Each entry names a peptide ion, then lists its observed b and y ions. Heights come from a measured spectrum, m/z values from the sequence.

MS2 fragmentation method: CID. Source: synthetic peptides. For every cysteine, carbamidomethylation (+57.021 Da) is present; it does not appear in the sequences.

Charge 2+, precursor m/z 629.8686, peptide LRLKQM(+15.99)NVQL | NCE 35
260.160 41 y2
270.192 25 b2
359.229 6 y3
383.277 10 b3
393.736 1 b6++
450.758 9 b7++
473.272 6 y4
495.276 4 y8++
500.292 47 b8++
511.371 46 b4
564.321 100 b9++
573.327 63 y9++
620.307 31 y5
639.430 18 b5
748.366 9 y6
786.465 15 b6
876.461 4 y7
900.508 16 b7
989.545 12 y8
999.577 94 b8

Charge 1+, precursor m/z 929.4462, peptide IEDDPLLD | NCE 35
457.266 13 y4
473.188 2 b4
570.241 2 b5
572.293 2 y5
683.325 23 b6
687.320 2 y6
796.409 100 b7

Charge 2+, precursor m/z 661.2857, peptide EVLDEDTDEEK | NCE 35
229.118 21 b2
276.155 8 y2
342.202 5 b3
405.198 6 y3
457.229 3 b4
490.688 4 y8++
520.225 18 y4
547.230 83 y9++
586.272 6 b5
596.764 5 y10++
621.273 27 y5
701.299 4 b6
736.300 87 y6
802.346 3 b7
865.342 61 y7
917.373 2 b8
980.369 100 y8
1046.416 6 b9
1093.453 63 y9
1175.459 4 b10

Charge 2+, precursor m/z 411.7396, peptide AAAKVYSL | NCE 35
132.102 11 y1
143.081 24 b2
214.119 4 b3
219.134 22 y2
340.703 3 y6++
342.214 3 b4
346.192 4 b7++
376.221 5 y7++
382.197 8 y3
441.282 9 b5
481.266 4 y4
604.345 30 b6
609.361 13 y5
680.398 100 y6
691.377 45 b7
751.435 5 y7

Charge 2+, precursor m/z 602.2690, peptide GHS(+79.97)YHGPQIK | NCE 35
195.088 25 b2
260.197 7 y2
271.668 4 y5++
331.608 5 b5++
360.118 3 b6++
362.086 9 b3
388.255 3 y3
408.645 5 b7++
421.730 5 y7++
472.674 9 b8++
485.308 19 y4
505.229 16 y8++
525.149 7 b4
529.216 31 b9++
542.330 55 y5
573.758 49 y9++
662.208 23 b5
679.389 19 y6
719.230 6 b6
816.282 4 b7
842.452 100 y7
944.341 6 b8
1009.450 28 y8
1057.425 18 b9

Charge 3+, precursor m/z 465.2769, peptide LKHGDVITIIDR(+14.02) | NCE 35
189.135 6 y1
209.126 1 y3++
242.186 4 b2
265.668 9 y4++
276.150 4 b5++
304.162 13 y2
316.192 33 y5++
325.685 6 b6++
372.734 15 y6++
379.245 5 b3
382.227 100 b7++
417.246 83 y3
422.269 5 y7++
432.751 54 b8++
436.267 2 b4
489.293 47 b9++
508.293 1 y9++
530.330 38 y4
545.835 17 b10++
551.294 7 b5
576.822 16 y10++
603.348 8 b11++
631.377 78 y5
640.870 6 y11++
650.362 8 b6
744.461 3 y6
763.446 20 b7
864.494 4 b8
977.578 1 b9

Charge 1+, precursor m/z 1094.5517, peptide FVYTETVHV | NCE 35
354.214 4 y3
410.207 3 b3
455.261 8 y4
511.255 3 b4
584.304 5 y5
640.298 5 b5
685.352 8 y6
741.345 13 b6
840.414 15 b7
848.415 13 y7
977.473 100 b8

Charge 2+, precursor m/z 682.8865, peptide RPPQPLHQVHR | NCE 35
254.161 2 b2
312.178 4 y2
351.214 4 b3
411.246 2 y3
477.767 6 b8++
479.272 6 b4
527.301 7 b9++
539.305 11 y4
556.310 7 y9++
595.831 22 b10++
604.836 100 y10++
676.364 7 y5
689.409 2 b6
826.468 13 b7
886.501 15 y7
954.527 13 b8
1014.559 4 y8
1053.595 22 b9
1111.612 11 y9
1190.654 59 b10
1208.665 35 y10

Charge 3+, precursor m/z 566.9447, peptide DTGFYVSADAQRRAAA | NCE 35
217.082 5 b2
274.103 2 b3
372.217 2 y7++
421.172 6 b4
429.731 2 y8++
465.249 4 y9++
508.765 14 y10++
544.331 2 y5
558.299 16 y11++
584.235 4 b5
639.831 44 y12++
656.302 1 b12++
683.304 3 b6
713.365 17 y13++
741.876 100 y14++
743.427 17 y7
769.871 2 b14++
770.336 2 b7
792.400 1 y15++
805.390 4 b15++

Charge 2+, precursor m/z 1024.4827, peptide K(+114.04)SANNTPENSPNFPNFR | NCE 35
322.187 1 y2
330.177 1 b2
401.214 3 b3
436.230 2 y3
515.257 5 b4
533.283 58 y4
611.286 1 y10++
629.300 4 b5
659.812 2 y11++
680.352 14 y5
730.348 23 b6
794.394 3 y6
859.898 1 y15++
891.447 57 y7
956.443 6 b8
978.479 24 y8
1070.486 9 b9
1092.522 14 y9
1157.518 17 b10
1221.565 3 y10
1254.571 1 b11
1318.617 100 y11
1368.614 5 b12
1419.665 15 y12
1515.682 28 b13
1533.708 8 y13
1612.735 1 b14
1647.751 7 y14
1718.788 5 y15
1726.778 1 b15
1873.846 4 b16

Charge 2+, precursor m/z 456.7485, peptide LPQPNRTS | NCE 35
211.144 6 b2
339.203 10 b3
351.680 3 y6++
353.703 2 b6++
363.199 1 y3
400.206 100 y7++
404.227 7 b7++
574.294 79 y5
702.353 20 y6
799.406 3 y7

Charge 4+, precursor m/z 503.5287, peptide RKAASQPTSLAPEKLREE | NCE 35
268.480 2 y6+++
280.828 2 b8+++
321.688 3 b6++
337.695 2 y5++
356.240 1 b3
370.214 2 b7++
403.563 1 b12+++
420.738 2 b8++
427.278 4 b4
433.204 3 y3
446.577 2 b13+++
450.743 17 y7++
457.249 46 y12+++
464.254 3 b9++
486.261 6 y8++
489.276 4 b14+++
514.310 2 b5
520.796 2 b10++
526.970 2 b15+++
528.946 1 y14+++
542.803 2 y9++
546.288 7 y4
556.315 8 b11++
576.304 1 y16+++
579.004 4 b16+++
586.320 11 y10++
604.841 2 b12++
622.018 6 b17+++
636.843 14 y11++
642.368 25 b6
669.362 3 b13++
674.383 3 y5
685.370 100 y12++
803.426 2 y6
900.479 7 y7

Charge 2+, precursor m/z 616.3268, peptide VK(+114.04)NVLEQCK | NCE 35
307.143 11 y2
339.168 7 y5++
342.214 17 b2
388.702 9 y6++
399.229 1 b6++
435.202 13 y3
456.257 15 b3
543.274 2 b8++
555.325 19 b4
564.245 41 y4
566.793 29 y8++
668.409 20 b5
677.329 45 y5
776.397 22 y6
797.452 18 b6
890.440 100 y7
925.510 8 b7
1085.541 13 b8